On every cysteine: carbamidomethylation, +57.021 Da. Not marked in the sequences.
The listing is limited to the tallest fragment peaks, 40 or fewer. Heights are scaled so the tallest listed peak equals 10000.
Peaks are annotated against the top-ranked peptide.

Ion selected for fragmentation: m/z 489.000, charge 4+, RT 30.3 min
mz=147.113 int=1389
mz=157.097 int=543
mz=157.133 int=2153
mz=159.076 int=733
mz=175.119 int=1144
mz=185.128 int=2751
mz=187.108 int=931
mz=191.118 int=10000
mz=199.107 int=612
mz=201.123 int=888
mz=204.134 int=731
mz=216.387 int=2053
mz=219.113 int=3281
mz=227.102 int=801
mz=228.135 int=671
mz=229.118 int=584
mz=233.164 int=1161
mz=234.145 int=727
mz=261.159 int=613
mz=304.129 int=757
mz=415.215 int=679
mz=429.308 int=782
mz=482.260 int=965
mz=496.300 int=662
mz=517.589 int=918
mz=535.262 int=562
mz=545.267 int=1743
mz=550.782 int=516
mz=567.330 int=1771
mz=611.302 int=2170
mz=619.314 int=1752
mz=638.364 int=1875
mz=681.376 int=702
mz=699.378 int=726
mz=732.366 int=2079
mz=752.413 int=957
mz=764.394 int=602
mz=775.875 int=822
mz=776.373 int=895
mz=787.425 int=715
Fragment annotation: {"y1+": 147.113, "internal LA-CO": 157.133, "internal AS": 159.076, "internal LA": 185.128, "y2-NH3+": 187.108, "a2+": 191.118, "internal PE-CO": 199.107, "y2+": 204.134, "b2+": 219.113, "internal PE": 227.102, "internal IN": 228.135, "internal FL-CO": 233.164, "internal FL": 261.159, "y14+++": 517.589, "y10++": 550.782, "y11++": 619.314, "y7+": 699.378, "y13++": 732.366, "y14++": 775.875, "y14++ iso1": 776.373}
Candidate: AFLASPEHMNRPINGNGK (prob. 0.90)
Mods: none
Matched intensity: 62%
Cleavages seen: 8 of 17
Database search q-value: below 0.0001
Taxon: Bos taurus
Observed mass: 1951.971 Da

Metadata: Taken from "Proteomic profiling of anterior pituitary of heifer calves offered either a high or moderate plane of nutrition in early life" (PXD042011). In terms of species, the sample is from Bos taurus. Conditions of this sample: material: anterior pituitary; time: 21 weeks of age. Protease: trypsin. For these measurements the instrument was Q Exactive HF and fragmentation was done by HCD.